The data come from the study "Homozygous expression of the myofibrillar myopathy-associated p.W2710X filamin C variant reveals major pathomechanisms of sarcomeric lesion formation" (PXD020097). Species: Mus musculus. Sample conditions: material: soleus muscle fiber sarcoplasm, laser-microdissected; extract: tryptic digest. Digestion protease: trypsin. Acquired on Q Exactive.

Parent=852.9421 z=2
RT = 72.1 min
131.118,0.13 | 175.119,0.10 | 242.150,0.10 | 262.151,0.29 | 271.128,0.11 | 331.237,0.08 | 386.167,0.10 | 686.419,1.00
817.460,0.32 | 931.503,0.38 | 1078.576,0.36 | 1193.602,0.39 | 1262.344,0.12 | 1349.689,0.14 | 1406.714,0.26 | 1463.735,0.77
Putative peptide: LQGGK[Formyl]DFNMPLTISR
Est. probability: 90%
Not ruled out: none
Mods: formylation on K5 | Elemental formula: C74H121N21O23S | Monoisotopic mass: 1703.8665 Da | Precursor mass error: +1.9 ppm | Matched intensity: 90% | Bonds covered: 10 of 14 | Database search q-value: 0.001 | From protein: LIM domain-binding protein 3 (Ldb3, Q9JKS4) | Organism: Mus musculus | Precursor neutral mass: 1703.870 Da
Fragment annotation: 175.119 y1, 242.150 b2, 262.151 y2, 386.167 GGK[Formyl]D internal, 686.419 y6, 817.460 y7, 931.503 y8, 1078.576 y9, 1193.602 y10, 1349.689 y11, 1406.714 y12, 1463.735 y13